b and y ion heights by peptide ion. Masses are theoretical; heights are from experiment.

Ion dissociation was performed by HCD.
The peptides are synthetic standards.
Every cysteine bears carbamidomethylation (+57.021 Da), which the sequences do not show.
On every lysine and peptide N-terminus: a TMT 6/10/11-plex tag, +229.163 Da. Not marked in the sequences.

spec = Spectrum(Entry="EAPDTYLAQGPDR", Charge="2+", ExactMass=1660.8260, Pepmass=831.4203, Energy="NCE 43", mass_to_charge=[175.119,290.146,359.213,387.199,430.250,444.220,527.303,572.279,642.330,643.316,743.377,756.400,906.441,919.463,1019.525,1020.511,1090.562,1135.538,1232.591,1303.628], ab=[61,1,100,7,39,16,2,6,27,14,17,4,14,4,5,24,3,3,9,7], ann=["y1","y2","b1","y3","b2","y4","b3","y5","b4","y6","b5","y7","b6","y8","b7","y9","b8","y10","y11","y12"])

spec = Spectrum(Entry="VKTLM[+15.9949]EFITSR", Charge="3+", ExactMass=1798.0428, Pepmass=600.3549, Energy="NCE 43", mass_to_charge=[175.119,262.151,329.239,343.752,363.199,394.276,450.818,476.283,524.335,588.857,623.351,662.391,686.497,752.394,769.457,787.544,900.628], ab=[100,22,46,34,20,61,57,14,11,24,33,8,1,16,2,2,1], ann=["y1","y2","b1","b2^2","y3","b3^2","b4^2","y4","b5^2","b6^2","y5","b7^2","b2","y6","b9^2","b3","b4"])

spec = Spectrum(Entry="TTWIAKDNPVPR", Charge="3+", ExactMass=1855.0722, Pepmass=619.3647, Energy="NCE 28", mass_to_charge=[175.119,272.172,331.218,371.240,432.266,468.293,527.814,563.333,580.366,582.336,618.345,619.875,637.879,694.901,697.363,712.914,731.429,743.427,763.438,792.961,802.466,841.488,1054.621,1125.658,1238.742], ab=[13,20,12,1,10,17,3,8,8,84,20,14,100,66,7,9,12,12,14,21,6,9,3,7,2], ann=["y1","y2","b1","y3","b2","y4","y7^2","y8^2","b6^2","y5","b3","y9^2","b7^2","b8^2","y6","y10^2","b4","b9^2","y11^2","b10^2","b5","b11^2","y7","y8","y9"])

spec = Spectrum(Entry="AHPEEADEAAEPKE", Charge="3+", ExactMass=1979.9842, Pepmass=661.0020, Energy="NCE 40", mass_to_charge=[219.637,268.163,301.207,301.689,332.684,397.206,432.724,438.266,490.238,535.319,554.759,590.278,602.371,664.362,793.404,802.451,864.441,873.488,979.468,1002.531,1108.511,1117.557,1179.548,1188.595], ab=[2,3,27,1,33,39,18,100,59,2,17,3,3,8,7,8,3,7,5,2,3,2,1,1], ann=["b2^2","b3^2","b1","y3^2","b4^2","b5^2","b6^2","b2","b7^2","b3","b8^2","b9^2","y3","b4","b5","y5","b6","y6","b7","y7","b8","y8","b9","y9"])

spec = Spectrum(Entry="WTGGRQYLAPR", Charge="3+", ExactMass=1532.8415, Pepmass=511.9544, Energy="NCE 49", mass_to_charge=[172.108,175.119,272.172,343.209,394.224,416.250,452.262,456.293,458.254,509.283,517.297,539.785,559.807,574.319,596.327,619.356,631.340,747.415,787.441,1078.563], ab=[7,100,56,40,38,41,2,46,26,5,27,16,4,22,7,31,23,15,7,5], ann=["y3^2","y1","y2","y3","b5^2","b1","y7^2","y4","b6^2","y9^2","b2","b7^2","y10^2","b3","b8^2","y5","b4","y6","b5","b7"])

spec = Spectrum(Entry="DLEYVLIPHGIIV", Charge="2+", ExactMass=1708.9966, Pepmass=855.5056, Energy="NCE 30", mass_to_charge=[231.170,345.197,458.281,538.335,587.324,635.388,655.371,683.882,740.424,748.472,750.387,796.966,849.456,861.556,962.540,1075.624,1123.687,1309.735], ab=[3,4,3,9,7,54,25,77,84,3,12,55,30,1,72,100,1,1], ann=["y2","b1","b2","y5","b3","y6","b9^2","b10^2","b11^2","y7","b4","b12^2","b5","y8","b6","b7","y10","b9"])

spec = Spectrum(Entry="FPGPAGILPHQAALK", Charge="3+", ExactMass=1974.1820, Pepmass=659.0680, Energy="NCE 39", mass_to_charge=[376.276,377.239,380.250,448.779,474.291,489.360,497.306,531.313,553.848,560.397,608.856,631.434,672.885,699.403,708.404,722.945,743.922,751.456,756.424,759.493,799.983,869.508,896.552,982.592,993.604,1106.688], ab=[91,100,2,43,5,48,30,30,3,57,8,86,7,11,4,1,2,2,77,50,8,54,15,39,28,2], ann=["y1","b1","y5^2","y6^2","b2","y2","y7^2","b3","y8^2","y3","b10^2","y4","b11^2","b5","b12^2","y12^2","b13^2","y13^2","b6","y5","y14^2","b7","y6","b8","y7","y8"])

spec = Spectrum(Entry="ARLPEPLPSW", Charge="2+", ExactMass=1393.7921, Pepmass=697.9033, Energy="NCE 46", mass_to_charge=[205.097,292.129,301.207,389.182,398.748,447.274,457.308,503.816,570.393,667.445,796.488,893.541,1006.625], ab=[54,100,21,30,61,93,66,7,14,9,89,20,11], ann=["y1","y2","b1","y3","b5^2","b6^2","b2","b7^2","b3","b4","b5","b6","b7"])

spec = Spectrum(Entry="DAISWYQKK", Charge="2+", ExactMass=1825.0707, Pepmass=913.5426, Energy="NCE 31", mass_to_charge=[345.197,376.276,416.234,529.318,616.350,649.387,725.908,733.534,741.448,802.430,861.592,965.493,1024.656,1093.552,1297.767,1481.888], ab=[27,41,35,48,30,12,22,21,100,28,22,16,38,20,53,25], ann=["b1","y1","b2","b3","b4","y6^2","b8^2","y2","y8^2","b5","y3","b6","y4","b7","y6","y8"])